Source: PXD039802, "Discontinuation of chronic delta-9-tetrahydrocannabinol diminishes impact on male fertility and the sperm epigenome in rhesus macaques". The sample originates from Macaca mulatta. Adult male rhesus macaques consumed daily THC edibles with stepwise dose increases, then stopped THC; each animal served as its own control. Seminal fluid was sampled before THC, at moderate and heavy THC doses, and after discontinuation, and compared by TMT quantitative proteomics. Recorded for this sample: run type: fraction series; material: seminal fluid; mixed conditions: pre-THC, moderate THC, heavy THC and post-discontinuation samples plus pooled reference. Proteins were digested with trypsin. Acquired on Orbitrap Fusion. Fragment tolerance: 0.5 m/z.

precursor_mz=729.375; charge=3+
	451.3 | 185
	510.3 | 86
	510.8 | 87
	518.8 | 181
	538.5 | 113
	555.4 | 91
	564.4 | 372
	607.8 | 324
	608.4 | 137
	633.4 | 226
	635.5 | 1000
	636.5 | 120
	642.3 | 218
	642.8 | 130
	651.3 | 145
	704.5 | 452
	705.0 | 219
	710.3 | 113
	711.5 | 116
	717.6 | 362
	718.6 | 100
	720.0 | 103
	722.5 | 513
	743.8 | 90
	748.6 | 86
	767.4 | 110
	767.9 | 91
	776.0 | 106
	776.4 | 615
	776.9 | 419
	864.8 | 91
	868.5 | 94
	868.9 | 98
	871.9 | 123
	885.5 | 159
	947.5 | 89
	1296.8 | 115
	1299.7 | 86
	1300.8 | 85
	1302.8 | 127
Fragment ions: 451.3 -> y1, 538.5 -> y2, 635.5 -> y3, 722.5 -> y4, 885.5 -> y5, 711.5 -> b4, 607.8 -> b10^2, 651.3 -> b11^2, 776.4 -> b13^2, 868.9 -> b15^2, 704.5 -> y4-H2O, 555.4 -> b9-H2O^2, 642.3 -> b11-H2O^2, 767.4 -> b13-H2O^2, 564.4 -> b3 or b9^2, 636.5 -> y3 iso1
Putative peptide: [TMTpro]-TASFAGGC[Carbamidomethyl]ASSYSPSK[TMTpro]
Est. probability: 0.90
Modifications: a TMTpro tag on the N-terminus, carbamidomethylation on C8 and a TMTpro tag on K16 | Elemental formula: C82[13C]14H150N20[15N]4O31S | Backbone bonds with an ion: 7 of 15 | Order taken from the database: T1-F4, A5-S10